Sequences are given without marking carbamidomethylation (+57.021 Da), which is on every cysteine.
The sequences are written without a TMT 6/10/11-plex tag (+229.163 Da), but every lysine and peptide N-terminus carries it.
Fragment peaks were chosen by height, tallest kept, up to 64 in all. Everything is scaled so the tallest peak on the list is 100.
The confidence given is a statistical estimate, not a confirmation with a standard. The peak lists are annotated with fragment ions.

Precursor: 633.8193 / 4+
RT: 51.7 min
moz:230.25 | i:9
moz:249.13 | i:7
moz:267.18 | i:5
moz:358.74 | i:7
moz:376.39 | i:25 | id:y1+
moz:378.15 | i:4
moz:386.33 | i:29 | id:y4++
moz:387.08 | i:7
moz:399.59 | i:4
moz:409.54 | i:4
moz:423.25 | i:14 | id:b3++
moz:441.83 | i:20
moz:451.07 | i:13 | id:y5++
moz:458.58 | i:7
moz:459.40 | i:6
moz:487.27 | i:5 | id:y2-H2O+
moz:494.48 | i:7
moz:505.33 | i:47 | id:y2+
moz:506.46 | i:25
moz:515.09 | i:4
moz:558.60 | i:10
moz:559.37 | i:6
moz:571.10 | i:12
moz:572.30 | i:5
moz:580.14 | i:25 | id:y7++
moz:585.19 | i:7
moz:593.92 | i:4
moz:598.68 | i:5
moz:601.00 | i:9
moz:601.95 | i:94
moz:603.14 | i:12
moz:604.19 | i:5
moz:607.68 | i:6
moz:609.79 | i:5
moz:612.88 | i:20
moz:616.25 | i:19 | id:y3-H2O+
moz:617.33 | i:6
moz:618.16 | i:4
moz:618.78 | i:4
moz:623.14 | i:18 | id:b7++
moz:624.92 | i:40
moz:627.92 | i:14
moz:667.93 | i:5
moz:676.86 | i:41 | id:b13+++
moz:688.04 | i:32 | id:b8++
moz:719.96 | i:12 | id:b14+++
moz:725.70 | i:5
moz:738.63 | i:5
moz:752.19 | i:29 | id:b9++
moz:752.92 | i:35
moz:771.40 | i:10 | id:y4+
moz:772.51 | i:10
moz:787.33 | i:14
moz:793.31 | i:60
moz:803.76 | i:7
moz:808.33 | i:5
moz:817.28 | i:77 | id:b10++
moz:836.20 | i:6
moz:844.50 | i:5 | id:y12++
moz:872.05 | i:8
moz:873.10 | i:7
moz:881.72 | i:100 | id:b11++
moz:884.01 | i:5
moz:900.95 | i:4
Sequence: KEEAAEEEEEEHEEK
Conf.: near certain
Other candidates: nothing close
PTMs: only the fixed ones
Theoretical neutral mass: 2531.2484 Da
Intensity explained: 47%
From protein: DNA helicase (PAPYR_5678, A0ABQ8ULA4)
Location: 1147-1161
Observed mass: 2531.248 Da
Residues whose order the peaks leave open: K1-E3, A4-E7, H12-E13

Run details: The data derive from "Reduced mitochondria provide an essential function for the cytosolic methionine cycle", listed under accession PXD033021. Sample origin: Paratrimastix pyriformis. Experimental condition: material: cells; tmt channels: differential centrifugation subcellular fractions (LOPIT). Proteins were cut into peptides with trypsin. Acquired on Orbitrap Fusion with CID. Fragment m/z values are accurate only to about 0.5.